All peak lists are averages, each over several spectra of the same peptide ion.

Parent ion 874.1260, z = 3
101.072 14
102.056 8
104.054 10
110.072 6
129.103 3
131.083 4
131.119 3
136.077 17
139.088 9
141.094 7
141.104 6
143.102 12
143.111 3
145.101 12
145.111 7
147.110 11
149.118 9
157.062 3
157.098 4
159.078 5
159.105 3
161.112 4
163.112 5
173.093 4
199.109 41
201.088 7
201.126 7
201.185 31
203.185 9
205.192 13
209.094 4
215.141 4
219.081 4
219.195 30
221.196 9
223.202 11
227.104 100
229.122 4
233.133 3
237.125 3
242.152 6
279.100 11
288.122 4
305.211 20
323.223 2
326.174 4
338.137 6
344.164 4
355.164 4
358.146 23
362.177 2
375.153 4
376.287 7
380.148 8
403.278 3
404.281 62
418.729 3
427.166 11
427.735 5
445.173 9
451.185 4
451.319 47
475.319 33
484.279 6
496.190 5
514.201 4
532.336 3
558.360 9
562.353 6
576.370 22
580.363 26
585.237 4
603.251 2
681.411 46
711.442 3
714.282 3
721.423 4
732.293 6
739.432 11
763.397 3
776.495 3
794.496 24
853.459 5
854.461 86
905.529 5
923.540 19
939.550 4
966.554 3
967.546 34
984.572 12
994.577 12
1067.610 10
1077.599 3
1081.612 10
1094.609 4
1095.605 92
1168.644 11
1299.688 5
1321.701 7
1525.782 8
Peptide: [+304.2054]-VATYDLQPEMSSAELTEK[+304.2054] - 0.99
Mods: an iTRAQ 8-plex tag on the N-terminus and an iTRAQ 8-plex tag on K18
Share of listed intensity explained: 76%
Bond coverage: 16 of 17
Protein: 2,3-bisphosphoglycerate-independent phosphoglycerate mutase (gpmI, P37689)
Residues: 365-382
Order not fixed by the main ion series: P8-E9
What each peak is: {"Imm-Q": 101.072, "Imm-E": 102.056, "Imm-M": 104.054, "internal SA-CO": 131.083, "Imm-Y": 136.077, "internal AT-CO": 145.101, "internal SA": 159.078, "internal AT": 173.093, "internal PE-CO": 199.109, "internal AE": 201.088, "internal DL-CO": 201.126, "internal PE-H2O": 209.094, "internal LT": 215.141, "internal MS": 219.081, "internal PE": 227.104, "internal DL": 229.122, "internal LQ": 242.152, "internal YD": 279.100, "internal SAE": 288.122, "intact tag": 305.211, "internal QPE": 355.164, "internal PEM": 358.146, "internal SSAE": 375.153, "a1": 376.287, "internal TYD": 380.148, "b1": 404.281, "internal PEMS": 445.173, "internal ATYD": 451.185, "y1": 451.319, "b2": 475.319, "b3-H2O": 558.360, "y2-H2O": 562.353, "b3": 576.370, "y2": 580.363, "internal PEMSSA": 603.251, "y3": 681.411, "a4": 711.442, "b4-H2O": 721.423, "b4": 739.432, "y11++": 763.397, "y4-H2O": 776.495, "y4": 794.496, "b5": 854.461, "y5-H2O": 905.529, "y5": 923.540, "a6": 939.550, "b6": 967.546, "y6": 994.577, "a7": 1067.610, "b7-H2O": 1077.599, "y7": 1081.612, "b7": 1095.605, "y8": 1168.644, "y9": 1299.688, "b9": 1321.701, "y11": 1525.782}

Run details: The sample analysed here came from Escherichia coli. The spectra were recorded with HCD fragmentation.